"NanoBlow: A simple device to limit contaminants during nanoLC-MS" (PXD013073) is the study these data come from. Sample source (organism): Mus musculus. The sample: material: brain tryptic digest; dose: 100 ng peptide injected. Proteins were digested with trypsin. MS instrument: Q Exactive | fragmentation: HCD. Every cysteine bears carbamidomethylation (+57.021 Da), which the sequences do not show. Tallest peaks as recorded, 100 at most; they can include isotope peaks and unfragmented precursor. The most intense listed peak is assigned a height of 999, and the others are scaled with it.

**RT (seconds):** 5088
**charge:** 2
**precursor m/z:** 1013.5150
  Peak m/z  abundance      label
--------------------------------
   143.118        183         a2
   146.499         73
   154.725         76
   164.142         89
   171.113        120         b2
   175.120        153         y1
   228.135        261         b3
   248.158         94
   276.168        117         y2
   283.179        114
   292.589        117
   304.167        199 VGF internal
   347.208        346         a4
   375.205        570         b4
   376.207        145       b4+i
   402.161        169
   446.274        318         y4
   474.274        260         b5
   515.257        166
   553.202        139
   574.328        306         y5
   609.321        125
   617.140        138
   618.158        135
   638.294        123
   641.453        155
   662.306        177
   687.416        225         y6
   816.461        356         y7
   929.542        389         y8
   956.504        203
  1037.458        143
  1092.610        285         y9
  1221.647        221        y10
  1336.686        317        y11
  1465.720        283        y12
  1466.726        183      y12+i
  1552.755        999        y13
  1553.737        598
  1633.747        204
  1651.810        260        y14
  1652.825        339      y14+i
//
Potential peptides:
1. AVGFVSEDEYLEIQGITR	99%
Modified residues: none
Monoisotopic mass: 2025.0055 Da
Error: +4.9 ppm
From protein: Neurotrimin (Ntm, Q99PJ0)
Protein's organism: Mus musculus
Observed mass: 2025.015 Da